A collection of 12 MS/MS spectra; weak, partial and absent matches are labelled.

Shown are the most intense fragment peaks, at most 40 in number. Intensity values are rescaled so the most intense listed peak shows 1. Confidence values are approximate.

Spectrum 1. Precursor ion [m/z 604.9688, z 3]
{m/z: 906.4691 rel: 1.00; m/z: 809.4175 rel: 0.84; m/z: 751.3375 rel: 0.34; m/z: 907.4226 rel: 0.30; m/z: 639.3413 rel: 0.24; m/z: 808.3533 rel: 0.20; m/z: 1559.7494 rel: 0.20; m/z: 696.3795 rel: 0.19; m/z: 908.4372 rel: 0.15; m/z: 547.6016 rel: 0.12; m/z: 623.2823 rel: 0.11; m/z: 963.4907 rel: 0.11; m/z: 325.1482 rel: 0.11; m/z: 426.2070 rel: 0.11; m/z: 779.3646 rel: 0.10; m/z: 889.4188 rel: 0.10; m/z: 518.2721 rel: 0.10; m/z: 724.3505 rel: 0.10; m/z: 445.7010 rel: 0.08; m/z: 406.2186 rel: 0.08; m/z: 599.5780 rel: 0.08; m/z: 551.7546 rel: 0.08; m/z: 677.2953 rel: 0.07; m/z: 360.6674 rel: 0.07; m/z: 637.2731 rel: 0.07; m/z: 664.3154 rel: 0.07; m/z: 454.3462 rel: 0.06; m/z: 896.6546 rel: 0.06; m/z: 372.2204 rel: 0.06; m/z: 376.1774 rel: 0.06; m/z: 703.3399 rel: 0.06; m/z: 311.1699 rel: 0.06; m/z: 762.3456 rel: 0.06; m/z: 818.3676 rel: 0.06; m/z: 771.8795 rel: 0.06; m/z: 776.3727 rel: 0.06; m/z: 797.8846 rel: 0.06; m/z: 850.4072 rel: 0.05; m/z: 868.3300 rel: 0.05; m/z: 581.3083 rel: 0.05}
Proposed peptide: VGPP(ox)GPSGNAGPP(ox)GPP(ox)GPAGK
Estimated confidence: 20%
Also possible: VGPPGP(ox)SGNAGPP(ox)GPP(ox)GPAGK (prob. 15%)
Peak labels for the leading candidate:
m/z 325.15: int GPP(ox)G
m/z 372.22: y4
m/z 639.34: y7
m/z 696.38: y8
m/z 762.35: b9-NH3
m/z 779.36: b9
m/z 809.42: y9
m/z 850.41: b10
m/z 889.42: b11-H2O
m/z 906.47: y10
m/z 907.42: b11
m/z 963.49: y11
m/z 1559.75: y18

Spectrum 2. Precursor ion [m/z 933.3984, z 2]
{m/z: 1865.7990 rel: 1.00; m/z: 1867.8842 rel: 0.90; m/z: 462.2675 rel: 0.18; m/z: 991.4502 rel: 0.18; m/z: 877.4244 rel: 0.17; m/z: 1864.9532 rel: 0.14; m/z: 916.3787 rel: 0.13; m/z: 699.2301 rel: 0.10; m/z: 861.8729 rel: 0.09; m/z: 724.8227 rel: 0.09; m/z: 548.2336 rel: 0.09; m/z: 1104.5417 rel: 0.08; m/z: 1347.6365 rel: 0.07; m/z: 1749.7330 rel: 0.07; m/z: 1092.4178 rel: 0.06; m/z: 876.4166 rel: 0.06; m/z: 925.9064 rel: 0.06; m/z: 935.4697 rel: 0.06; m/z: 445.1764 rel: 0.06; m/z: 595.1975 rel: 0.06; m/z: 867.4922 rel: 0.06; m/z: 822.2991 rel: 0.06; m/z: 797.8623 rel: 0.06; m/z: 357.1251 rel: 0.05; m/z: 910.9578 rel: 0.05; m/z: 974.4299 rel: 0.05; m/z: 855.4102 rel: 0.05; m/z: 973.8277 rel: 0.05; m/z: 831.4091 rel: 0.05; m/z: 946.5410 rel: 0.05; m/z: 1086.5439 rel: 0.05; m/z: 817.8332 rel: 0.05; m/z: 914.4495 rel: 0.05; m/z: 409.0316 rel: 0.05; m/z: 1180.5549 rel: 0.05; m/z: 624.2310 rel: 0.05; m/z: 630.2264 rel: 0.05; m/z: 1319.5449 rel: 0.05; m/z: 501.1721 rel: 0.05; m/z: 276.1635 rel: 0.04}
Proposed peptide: SQGDMQDLN(deam)GN(deam)NQSVTR
Estimated confidence: 30%
Also possible: SQGDMQDLN(deam)GNN(deam)QSVTR (prob. 30%); SQGDMQDLN(deam)GNNQ(deam)SVTR (prob. 25%)
Protein match: Signal transducer and activator of transcription 3 (STAT3, P40763); Position in protein: 181-197
Peak labels for the leading candidate:
m/z 276.16: y2
m/z 462.27: y4
m/z 501.17: b5-H2O
m/z 630.23: b6-NH3
m/z 876.42: y8
m/z 974.43: y9-NH3
m/z 991.45: y9
m/z 1104.54: y10
m/z 1347.64: y12
m/z 1865.80: p

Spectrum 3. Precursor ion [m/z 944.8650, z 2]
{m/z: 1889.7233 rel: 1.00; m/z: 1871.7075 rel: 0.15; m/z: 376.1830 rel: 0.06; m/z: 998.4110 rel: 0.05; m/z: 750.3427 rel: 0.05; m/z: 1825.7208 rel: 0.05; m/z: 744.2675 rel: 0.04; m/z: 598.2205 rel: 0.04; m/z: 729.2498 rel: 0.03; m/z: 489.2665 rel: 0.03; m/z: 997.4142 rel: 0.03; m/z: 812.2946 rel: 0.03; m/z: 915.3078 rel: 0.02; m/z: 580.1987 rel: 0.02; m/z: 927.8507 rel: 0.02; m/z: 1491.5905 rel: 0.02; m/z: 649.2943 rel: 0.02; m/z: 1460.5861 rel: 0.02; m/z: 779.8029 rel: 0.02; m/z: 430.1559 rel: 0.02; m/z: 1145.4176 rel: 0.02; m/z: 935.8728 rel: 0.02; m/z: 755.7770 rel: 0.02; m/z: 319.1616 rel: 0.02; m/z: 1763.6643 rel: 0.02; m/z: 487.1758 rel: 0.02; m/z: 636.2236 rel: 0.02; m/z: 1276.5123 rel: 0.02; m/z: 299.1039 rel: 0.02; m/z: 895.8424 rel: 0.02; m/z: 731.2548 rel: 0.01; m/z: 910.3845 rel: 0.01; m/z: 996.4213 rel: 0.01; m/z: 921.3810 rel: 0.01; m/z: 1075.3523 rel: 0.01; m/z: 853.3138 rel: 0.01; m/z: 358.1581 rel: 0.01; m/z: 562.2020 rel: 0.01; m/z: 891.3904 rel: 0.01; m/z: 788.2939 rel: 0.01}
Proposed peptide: QGENGQM(ox)MSC(cam)TC(cam)LGN(deam)GK
Estimated confidence: 90%
Modified residues: oxidation on M7, carbamidomethylation on C10, carbamidomethylation on C12 and deamidation on N15; Error: -3.4 ppm; Protein match: Fibronectin (FN1, P02751); Position in protein: 2358-2374
Peak labels:
m/z 319.16: y3
m/z 376.18: y4
m/z 489.27: y5
m/z 649.29: y6
m/z 744.27: b7-NH3
m/z 750.34: y7
m/z 910.38: y8
m/z 935.87: p-H2O²⁺
m/z 997.41: y9
m/z 1460.59: y13

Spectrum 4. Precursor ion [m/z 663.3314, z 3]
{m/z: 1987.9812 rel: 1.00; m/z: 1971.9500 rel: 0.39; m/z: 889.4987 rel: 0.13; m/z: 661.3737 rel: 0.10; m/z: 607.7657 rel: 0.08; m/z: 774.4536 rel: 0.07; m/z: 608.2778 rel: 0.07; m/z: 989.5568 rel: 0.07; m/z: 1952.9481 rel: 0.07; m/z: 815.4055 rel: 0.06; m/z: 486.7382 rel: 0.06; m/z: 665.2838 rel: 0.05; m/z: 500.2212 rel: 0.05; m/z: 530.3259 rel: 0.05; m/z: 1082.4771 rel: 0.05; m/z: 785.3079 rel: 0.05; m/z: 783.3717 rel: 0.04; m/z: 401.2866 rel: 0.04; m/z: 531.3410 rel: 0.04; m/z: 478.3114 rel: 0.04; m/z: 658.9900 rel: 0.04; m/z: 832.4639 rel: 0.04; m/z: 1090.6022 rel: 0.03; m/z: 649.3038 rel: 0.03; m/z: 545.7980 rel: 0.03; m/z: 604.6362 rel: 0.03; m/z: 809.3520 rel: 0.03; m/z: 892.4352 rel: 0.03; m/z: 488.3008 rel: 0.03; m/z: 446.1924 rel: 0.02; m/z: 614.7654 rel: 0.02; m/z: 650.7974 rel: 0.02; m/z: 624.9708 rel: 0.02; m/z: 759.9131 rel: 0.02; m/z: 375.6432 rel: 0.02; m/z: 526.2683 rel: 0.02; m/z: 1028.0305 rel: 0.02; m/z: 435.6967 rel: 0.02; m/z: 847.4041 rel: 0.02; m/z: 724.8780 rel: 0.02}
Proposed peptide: N(deam)N(deam)KDSHSLTTNIMEILR
Estimated confidence: 98%
Modified residues: deamidation on N1 and deamidation on N2; Error: +2.2 ppm; Protein match: Fibrinogen alpha chain (FGA, P02671); Position in protein: 98-114
Peak labels:
m/z 401.29: y3
m/z 500.22: b9²⁺
m/z 530.33: y4
m/z 545.80: y9²⁺
m/z 607.77: b11²⁺
m/z 661.37: y5
m/z 774.45: y6
m/z 785.31: b7
m/z 815.41: y14²⁺
m/z 989.56: y8
m/z 1082.48: b10-H2O
m/z 1090.60: y9
m/z 1987.98: p

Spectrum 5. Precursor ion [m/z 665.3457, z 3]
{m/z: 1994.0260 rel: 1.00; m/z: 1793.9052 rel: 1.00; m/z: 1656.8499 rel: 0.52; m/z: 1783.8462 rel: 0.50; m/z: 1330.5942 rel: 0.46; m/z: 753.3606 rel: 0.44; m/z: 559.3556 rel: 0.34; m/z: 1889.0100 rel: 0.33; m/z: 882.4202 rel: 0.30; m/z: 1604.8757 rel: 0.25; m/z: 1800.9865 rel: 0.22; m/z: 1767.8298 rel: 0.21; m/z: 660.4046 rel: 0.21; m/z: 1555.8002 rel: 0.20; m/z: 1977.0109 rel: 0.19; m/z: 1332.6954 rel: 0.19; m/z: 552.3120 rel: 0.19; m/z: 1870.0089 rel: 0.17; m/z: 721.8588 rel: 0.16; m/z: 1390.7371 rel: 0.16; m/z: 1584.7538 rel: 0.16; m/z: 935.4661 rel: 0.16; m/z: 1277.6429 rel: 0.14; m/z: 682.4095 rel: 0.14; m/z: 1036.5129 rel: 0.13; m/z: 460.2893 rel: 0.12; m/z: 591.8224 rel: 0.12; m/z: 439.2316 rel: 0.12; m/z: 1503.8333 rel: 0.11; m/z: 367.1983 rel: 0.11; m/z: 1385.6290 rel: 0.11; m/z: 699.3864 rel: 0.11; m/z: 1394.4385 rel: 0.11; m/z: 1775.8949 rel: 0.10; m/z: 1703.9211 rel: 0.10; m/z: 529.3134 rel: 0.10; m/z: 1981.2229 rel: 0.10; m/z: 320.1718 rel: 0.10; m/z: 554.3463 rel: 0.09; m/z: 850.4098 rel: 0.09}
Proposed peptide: SLHTLFGDKLC(cys)TVATLR
Estimated confidence: 90%
Modified residues: cysteinylation on C11; Error: +1.4 ppm; Protein match: Albumin (ALB, P02768); Position in protein: 89-105
Peak labels:
m/z 320.17: b3-H2O
m/z 439.23: b4
m/z 460.29: y4
m/z 552.31: b5
m/z 559.36: y5
m/z 660.40: y6
m/z 699.39: b6
m/z 721.86: y12²⁺
m/z 882.42: y7
m/z 1277.64: y11-H2O
m/z 1555.80: y13
m/z 1656.85: y14
m/z 1775.89: y15-H2O
m/z 1793.91: y15
m/z 1994.03: p

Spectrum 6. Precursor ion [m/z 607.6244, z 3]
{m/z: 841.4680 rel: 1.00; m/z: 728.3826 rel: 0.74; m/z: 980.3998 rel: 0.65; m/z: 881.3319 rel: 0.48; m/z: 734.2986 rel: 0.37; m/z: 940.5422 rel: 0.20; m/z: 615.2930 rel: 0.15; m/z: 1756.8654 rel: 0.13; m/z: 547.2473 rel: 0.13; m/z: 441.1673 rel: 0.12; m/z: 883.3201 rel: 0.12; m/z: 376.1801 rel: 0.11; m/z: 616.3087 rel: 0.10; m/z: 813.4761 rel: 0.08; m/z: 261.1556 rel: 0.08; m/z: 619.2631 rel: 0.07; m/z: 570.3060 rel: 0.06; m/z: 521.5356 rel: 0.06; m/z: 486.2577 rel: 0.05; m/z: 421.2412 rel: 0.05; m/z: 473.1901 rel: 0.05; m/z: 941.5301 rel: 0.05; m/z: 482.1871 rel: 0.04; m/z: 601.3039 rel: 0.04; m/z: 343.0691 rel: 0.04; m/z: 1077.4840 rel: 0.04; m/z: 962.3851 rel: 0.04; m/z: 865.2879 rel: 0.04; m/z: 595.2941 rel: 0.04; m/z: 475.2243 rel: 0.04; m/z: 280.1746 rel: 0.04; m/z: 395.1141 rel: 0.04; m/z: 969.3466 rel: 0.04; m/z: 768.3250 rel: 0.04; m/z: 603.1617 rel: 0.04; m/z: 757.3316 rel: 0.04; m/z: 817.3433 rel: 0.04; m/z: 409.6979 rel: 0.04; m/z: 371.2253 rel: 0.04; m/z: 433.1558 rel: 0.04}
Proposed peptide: KLEDEILVM(ox)DDQN(deam)NK
Estimated confidence: 90%
Also possible: KLEDEILVM(ox)DDQNN(deam)K (prob. 5%)
Modified residues: oxidation on M9 and deamidation on N13; Error: +0.2 ppm; Protein match: Myosin-11 (MYH11, P35749); Position in protein: 982-996
Peak labels for the leading candidate:
m/z 261.16: y2
m/z 371.23: b3
m/z 376.18: y3
m/z 421.24: b7²⁺
m/z 441.17: y7²⁺
m/z 475.22: int LVM(ox)D
m/z 482.19: y8-NH3²⁺
m/z 486.26: b4
m/z 547.25: y9²⁺
m/z 615.29: b5
m/z 619.26: y5
m/z 728.38: b6
m/z 734.30: y6
m/z 813.48: a7
m/z 841.47: b7
m/z 881.33: y7
m/z 940.54: b8
m/z 962.39: y8-H2O
m/z 980.40: y8

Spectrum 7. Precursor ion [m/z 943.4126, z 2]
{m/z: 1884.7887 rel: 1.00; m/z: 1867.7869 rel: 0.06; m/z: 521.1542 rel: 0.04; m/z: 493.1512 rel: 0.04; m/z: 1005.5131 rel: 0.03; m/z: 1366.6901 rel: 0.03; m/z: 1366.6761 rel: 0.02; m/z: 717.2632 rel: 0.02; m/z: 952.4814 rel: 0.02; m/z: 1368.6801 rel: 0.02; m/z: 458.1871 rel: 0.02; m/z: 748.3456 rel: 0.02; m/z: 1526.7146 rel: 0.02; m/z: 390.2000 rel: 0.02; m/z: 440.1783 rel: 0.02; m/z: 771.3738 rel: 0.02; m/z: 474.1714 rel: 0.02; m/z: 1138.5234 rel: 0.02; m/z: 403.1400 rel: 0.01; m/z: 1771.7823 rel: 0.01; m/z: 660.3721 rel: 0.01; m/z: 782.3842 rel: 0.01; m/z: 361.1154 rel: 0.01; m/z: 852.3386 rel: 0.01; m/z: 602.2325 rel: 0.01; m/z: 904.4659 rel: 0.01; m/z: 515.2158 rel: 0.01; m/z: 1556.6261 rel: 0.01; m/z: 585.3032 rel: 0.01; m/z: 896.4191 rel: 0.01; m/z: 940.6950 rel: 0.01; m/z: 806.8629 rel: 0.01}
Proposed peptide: GGC(cam)QAQDYTGGMGIVN(deam)GAK via the M+1 peak
Estimated confidence: 80%
Peak labels:
m/z 390.20: y4
m/z 403.14: b4
m/z 474.17: b5
m/z 602.23: b6
m/z 717.26: b7
m/z 904.47: y10
m/z 1005.51: y11

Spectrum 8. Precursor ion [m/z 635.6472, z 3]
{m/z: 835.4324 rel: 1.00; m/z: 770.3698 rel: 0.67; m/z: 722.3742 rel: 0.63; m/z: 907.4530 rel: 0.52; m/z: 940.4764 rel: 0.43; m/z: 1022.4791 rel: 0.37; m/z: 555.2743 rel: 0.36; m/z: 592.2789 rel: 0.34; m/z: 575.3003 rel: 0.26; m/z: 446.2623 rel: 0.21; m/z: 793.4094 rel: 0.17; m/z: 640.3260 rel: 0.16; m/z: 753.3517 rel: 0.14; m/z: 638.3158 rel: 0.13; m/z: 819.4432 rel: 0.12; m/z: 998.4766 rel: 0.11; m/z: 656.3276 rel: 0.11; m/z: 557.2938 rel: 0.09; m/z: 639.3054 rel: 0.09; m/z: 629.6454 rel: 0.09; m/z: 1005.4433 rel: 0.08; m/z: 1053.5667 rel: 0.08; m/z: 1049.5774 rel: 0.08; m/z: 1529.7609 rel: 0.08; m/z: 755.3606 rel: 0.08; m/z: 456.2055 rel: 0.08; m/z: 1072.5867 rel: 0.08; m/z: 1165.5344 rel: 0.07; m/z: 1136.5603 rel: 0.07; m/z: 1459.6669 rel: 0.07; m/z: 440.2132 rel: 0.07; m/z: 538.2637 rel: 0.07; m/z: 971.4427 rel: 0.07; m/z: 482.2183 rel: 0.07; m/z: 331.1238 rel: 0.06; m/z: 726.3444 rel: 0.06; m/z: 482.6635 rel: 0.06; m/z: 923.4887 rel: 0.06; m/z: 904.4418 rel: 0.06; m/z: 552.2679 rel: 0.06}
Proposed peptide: KDDPVTNLN(deam)NAFEVAEK
Estimated confidence: 99%
Modified residues: deamidation on N9; Error: +1.8 ppm; Protein match: Alpha-actinin-4 (ACTN4, O43707); Position in protein: 217-233
Peak labels:
m/z 446.26: y4
m/z 456.21: b4
m/z 555.27: b5
m/z 557.29: y5-H2O
m/z 575.30: y5
m/z 592.28: b11²⁺
m/z 629.65: p-H2O³⁺
m/z 638.32: b6-H2O
m/z 639.31: b6-NH3
m/z 640.33: int PVTNLN(deam)
m/z 656.33: b6
m/z 722.37: y6
m/z 753.35: b7-NH3
m/z 770.37: b7
m/z 793.41: y7
m/z 907.45: y8
m/z 998.48: b9
m/z 1005.44: y9-NH3
m/z 1022.48: y9
m/z 1165.53: b11-H2O
m/z 1459.67: b13
m/z 1529.76: y14-NH3

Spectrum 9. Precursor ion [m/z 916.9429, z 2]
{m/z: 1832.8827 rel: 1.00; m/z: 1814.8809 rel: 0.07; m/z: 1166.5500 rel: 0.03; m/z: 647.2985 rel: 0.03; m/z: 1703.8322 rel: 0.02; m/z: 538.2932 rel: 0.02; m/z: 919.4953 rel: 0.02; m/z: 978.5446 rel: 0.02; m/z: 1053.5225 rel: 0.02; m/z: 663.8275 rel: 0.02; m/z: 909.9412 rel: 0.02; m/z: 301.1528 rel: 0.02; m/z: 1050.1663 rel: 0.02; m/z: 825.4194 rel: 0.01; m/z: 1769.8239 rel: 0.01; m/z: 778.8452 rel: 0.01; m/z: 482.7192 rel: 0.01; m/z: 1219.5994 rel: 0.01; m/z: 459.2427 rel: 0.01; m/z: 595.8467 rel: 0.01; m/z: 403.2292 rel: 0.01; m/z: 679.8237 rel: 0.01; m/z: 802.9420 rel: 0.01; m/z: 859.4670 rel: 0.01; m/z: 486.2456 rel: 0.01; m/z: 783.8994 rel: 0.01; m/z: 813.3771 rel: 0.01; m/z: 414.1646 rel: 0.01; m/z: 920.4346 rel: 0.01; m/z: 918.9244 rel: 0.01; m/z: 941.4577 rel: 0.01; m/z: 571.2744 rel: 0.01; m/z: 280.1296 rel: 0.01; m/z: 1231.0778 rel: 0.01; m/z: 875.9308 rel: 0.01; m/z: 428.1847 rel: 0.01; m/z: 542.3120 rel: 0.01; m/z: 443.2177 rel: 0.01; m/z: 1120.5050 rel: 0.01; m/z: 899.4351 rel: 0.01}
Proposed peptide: EVSEAVVDTLESEYLK with a sodium ion in place of a proton (+21.982 Da); the site is not settled
Estimated confidence: 40%
Also possible: QHLRDHM(ox)NTHTNRR via the M+1 peak (prob. 15%)
Peak labels for the leading candidate:
m/z 1703.83: y15
m/z 1832.88: p

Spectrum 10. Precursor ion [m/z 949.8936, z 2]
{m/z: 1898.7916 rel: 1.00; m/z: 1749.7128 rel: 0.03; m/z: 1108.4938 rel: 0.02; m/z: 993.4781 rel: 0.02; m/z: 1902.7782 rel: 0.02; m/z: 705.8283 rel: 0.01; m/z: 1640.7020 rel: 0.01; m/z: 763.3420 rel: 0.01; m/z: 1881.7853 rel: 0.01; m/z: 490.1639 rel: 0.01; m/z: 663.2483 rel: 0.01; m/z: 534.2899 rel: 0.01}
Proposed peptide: MQN(deam)DTAEN(deam)ETTEKEEK
Estimated confidence: 35%
Also possible: MQ(deam)NDTAEN(deam)ETTEKEEK (prob. 20%)
Peak labels for the leading candidate:
m/z 490.16: b4
m/z 993.48: y8
m/z 1108.49: y9
m/z 1749.71: y15-H2O
m/z 1898.79: p

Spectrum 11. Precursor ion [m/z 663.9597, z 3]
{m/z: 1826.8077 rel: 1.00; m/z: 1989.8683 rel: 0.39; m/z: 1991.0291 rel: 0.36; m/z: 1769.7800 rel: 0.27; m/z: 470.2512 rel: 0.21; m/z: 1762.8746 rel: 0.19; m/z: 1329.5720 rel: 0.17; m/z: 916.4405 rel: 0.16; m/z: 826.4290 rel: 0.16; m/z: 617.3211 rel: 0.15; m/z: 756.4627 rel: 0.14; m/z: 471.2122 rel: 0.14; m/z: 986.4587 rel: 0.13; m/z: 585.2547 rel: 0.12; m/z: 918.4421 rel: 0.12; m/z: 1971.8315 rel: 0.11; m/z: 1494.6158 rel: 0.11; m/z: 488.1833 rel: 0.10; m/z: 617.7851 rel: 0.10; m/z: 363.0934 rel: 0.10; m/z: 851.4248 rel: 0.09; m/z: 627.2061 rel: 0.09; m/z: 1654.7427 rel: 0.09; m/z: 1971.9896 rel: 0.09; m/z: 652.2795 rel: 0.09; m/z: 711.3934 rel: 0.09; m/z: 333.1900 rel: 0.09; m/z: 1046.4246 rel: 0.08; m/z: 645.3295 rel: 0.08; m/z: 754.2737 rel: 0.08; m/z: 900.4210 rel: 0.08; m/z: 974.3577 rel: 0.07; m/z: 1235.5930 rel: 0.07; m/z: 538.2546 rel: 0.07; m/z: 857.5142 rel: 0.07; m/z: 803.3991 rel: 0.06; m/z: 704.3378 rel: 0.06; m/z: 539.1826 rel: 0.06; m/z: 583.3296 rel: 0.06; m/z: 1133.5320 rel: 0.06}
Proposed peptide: YGDNN(deam)HSQGVNWFHWK
Estimated confidence: 35%
Also possible: YGDN(deam)NHSQGVNWFHWK (prob. 35%); YGDNNHSQGVN(deam)WFHWK (prob. 10%); YGDNNHSQ(deam)GVNWFHWK (prob. 10%)
Protein match: Tenascin (TNC, P24821); Position in protein: 2158-2173
Peak labels for the leading candidate:
m/z 333.19: y2
m/z 470.25: y3
m/z 471.21: int WFH
m/z 585.25: int NWFH
m/z 617.32: y4
m/z 704.34: y11-H2O²⁺
m/z 803.40: y5
m/z 900.42: y6-NH3
m/z 974.36: b9
m/z 1654.74: y13
m/z 1769.78: y14
m/z 1826.81: y15
m/z 1989.87: p

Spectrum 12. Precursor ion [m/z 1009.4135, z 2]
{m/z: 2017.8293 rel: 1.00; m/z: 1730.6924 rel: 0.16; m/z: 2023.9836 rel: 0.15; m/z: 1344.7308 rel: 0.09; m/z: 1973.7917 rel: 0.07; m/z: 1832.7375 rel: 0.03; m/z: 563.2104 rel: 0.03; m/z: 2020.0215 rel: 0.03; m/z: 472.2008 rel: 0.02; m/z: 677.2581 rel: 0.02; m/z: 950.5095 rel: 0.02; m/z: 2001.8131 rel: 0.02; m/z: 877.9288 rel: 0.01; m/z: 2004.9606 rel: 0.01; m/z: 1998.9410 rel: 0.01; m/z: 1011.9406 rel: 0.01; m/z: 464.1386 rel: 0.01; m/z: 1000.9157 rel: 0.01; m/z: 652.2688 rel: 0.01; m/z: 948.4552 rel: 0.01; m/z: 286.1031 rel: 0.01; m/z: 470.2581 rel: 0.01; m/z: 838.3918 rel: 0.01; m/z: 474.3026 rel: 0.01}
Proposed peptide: WTPYQGC(cam)EALC(cam)C(cam)PEPK, carrying a sodium ion in place of a proton (+21.982 Da) at an undetermined site
Estimated confidence: 40%
Peak labels:
m/z 652.27: y5
m/z 1000.92: p-NH3²⁺
m/z 1730.69: y14
m/z 2017.83: p

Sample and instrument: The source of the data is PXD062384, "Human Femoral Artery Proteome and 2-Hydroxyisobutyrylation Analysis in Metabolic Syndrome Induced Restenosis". Source organism: Homo sapiens. Tissue ground in liquid nitrogen, lysed in Triton X-100 buffer with protease inhibitors, acetone precipitated, trypsin digested, reduced and alkylated, desalted on Strata X SPE; Khib peptide enrichment for the modification analysis; timsTOF Pro LC-MS/MS. Protease for the digest: trypsin. Measurements were performed with timsTOF Pro as the instrument. Note that fragments of known charge are reported as if singly charged.